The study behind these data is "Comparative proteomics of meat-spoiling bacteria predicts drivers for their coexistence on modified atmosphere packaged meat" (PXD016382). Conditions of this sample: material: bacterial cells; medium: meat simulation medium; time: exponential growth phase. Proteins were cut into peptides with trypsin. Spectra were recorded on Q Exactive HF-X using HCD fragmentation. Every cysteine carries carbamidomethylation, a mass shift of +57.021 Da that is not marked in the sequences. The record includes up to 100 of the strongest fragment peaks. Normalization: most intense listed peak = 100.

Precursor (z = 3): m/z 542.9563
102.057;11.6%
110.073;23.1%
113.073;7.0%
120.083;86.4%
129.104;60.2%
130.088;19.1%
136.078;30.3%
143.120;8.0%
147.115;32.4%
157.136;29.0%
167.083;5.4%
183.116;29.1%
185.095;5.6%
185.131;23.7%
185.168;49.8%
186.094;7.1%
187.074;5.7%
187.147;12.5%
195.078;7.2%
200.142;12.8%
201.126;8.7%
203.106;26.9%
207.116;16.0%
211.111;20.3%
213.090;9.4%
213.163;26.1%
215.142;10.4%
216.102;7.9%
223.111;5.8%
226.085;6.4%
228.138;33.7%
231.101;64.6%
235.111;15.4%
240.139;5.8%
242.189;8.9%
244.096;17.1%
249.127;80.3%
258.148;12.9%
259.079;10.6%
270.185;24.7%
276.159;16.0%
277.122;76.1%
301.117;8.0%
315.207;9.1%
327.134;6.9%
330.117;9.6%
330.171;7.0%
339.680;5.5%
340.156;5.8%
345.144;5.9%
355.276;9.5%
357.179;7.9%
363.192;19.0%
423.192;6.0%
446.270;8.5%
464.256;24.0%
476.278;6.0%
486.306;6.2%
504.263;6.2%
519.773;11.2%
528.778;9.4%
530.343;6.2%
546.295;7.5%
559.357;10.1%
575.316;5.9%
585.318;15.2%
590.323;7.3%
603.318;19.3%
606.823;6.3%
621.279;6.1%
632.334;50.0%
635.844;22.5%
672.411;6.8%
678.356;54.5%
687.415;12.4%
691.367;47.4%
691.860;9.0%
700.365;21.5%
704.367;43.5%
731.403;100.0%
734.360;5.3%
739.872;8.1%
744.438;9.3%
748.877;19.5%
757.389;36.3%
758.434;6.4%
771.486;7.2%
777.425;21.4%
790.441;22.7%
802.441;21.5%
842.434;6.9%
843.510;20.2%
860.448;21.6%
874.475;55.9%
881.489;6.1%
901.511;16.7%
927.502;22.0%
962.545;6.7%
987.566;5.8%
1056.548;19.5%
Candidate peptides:
  LNETIEHVTNLSEK [secure]
Mods: none; Bonds covered: 13 of 13; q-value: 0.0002; Protein match: Valine--tRNA ligase (valS, A0AAW8RCY7); Measured neutral mass: 1625.847 Da
Peak identities: 129.104 = y1-H2O, 691.367 = y6, 757.389 = y13^2, 228.138 = b2, 147.115 = y1, 464.256 = y8^2, 110.073 = imm. H, 790.441 = y7, 635.844 = y11^2, 927.502 = y8, 700.365 = b6, 211.111 = b2-NH3, 748.877 = y13-NH3^2, 1056.548 = y9, 130.088 = y1-NH3, 363.192 = y3, 276.159 = y2, 585.318 = y10^2, 258.148 = y2-H2O, 200.142 = a2, 102.057 = imm. E, 519.773 = y9-H2O^2, 528.778 = y9^2, 691.860 = y12-NH3^2, 357.179 = b3, 590.323 = y5, 330.171 = int(LSE), 327.134 = int(NET-H2O), 476.278 = y4, 345.144 = int(NET), 340.156 = b3-NH3